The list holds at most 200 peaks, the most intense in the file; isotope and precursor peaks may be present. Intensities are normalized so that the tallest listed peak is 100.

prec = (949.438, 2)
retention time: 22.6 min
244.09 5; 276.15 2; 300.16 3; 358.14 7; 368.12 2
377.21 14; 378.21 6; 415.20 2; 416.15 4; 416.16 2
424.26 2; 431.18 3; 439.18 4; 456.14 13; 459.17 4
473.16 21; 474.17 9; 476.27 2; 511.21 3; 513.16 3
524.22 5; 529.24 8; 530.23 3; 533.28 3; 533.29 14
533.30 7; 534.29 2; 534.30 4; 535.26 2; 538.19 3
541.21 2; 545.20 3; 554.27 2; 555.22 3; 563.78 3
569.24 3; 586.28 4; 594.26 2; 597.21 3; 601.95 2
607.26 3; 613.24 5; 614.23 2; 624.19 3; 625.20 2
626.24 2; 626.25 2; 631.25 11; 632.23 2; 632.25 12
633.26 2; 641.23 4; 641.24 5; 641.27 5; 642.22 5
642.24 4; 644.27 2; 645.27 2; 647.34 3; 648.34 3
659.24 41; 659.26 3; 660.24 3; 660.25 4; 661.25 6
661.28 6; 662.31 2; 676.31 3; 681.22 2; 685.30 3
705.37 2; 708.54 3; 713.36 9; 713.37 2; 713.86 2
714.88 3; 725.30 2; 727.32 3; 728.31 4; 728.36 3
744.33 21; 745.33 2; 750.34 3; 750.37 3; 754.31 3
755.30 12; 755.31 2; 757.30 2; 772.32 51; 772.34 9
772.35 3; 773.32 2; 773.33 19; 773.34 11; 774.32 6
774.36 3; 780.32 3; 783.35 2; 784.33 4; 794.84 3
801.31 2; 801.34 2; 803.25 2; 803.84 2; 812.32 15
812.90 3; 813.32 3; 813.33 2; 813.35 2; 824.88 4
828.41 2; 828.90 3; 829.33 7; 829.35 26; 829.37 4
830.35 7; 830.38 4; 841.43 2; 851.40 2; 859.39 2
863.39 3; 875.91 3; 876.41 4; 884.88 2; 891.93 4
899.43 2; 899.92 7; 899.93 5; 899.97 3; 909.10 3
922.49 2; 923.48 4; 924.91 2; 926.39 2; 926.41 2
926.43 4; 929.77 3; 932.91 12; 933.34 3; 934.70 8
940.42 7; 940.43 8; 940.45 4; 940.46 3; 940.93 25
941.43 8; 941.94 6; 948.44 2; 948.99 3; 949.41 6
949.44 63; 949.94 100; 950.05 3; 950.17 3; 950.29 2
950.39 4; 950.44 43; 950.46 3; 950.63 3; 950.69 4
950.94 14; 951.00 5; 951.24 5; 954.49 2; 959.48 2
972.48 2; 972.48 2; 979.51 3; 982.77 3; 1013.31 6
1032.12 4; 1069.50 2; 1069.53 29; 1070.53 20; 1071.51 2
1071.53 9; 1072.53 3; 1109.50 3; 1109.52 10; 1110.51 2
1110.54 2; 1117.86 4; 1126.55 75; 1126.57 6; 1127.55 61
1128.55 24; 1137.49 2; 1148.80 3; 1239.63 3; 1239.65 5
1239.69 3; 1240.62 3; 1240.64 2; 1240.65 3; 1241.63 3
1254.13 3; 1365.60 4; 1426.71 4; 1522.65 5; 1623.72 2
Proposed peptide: DQNDWIGPPNNNGVTKE
Certainty: 99%
Calculated monoisotopic mass: 1896.8602 Da
Matched intensity: 59%
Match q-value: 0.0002
Residues the ladder does not order: P9-N10
Fragment annotation: precursor++ isotope at 949.94, y11+ at 1126.55, precursor++ at 949.44, y11+ isotope at 1127.55, b6+ at 772.32, b5+ at 659.24, y10+ at 1069.53, b7+ at 829.35, precursor-NH3++ at 940.93, y11+ 2nd isotope at 1128.55, b4+ at 473.16, a6+ at 744.33, y10+ isotope at 1070.53, b7-NH3+ at 812.32, y3+ at 377.21, y5+ at 533.29, b4-NH3+ at 456.14, b6-NH3+ at 755.30, a5+ at 631.25, y11-NH3+ at 1109.52, y13++ at 713.36, y10+ 2nd isotope at 1071.53, internal NDWI at 529.24, precursor-H2O++ at 940.43, precursor-NH3++ isotope at 941.43, b7+ isotope at 830.35, b3+ at 358.14, y3+ isotope at 378.21, precursor-NH3++ 2nd isotope at 941.94, b2+ at 244.09, b5-NH3+ at 642.22, b5-H2O+ at 641.23, b12+ at 1365.60, b16++ isotope at 876.41, b5+ isotope at 660.25, y16++ at 891.93, y12+ at 1239.63, b16++ at 875.91, y10+ 3rd isotope at 1072.53, y11++ at 563.78, a10+ at 1109.50, b6-H2O+ at 754.31, y6+ at 647.34, a6+ isotope at 745.33, b6-H2O+ isotope at 755.31, b8+ at 926.41, internal DWI at 415.20, y10++ at 535.26, internal NDW at 416.16, y9+ at 972.48, internal PPNNNG at 594.26, y13++ isotope at 713.86, y4+ at 476.27, a10+ isotope at 1110.51, y2+ at 276.15, b10+ at 1137.49, y5+ isotope at 534.29, b7-NH3+ isotope at 813.33, y11-NH3+ isotope at 1110.54

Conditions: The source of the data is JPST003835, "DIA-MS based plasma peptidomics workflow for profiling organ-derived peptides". Species of origin: Mus musculus. Endogenous peptide extraction from mouse plasma (6 µL equivalent) and organs (400 µg equivalent); timsTOF HT LC-MS with DDA and DIA acquisition; some liver DDA runs compare precursor charge ranges 1-5 and 2-5. Recorded for this sample: material: pancreas; extract: endogenous peptide extract. Keep in mind that nobody digested this sample with a protease before measuring it. The spectra were recorded on timsTOF HT.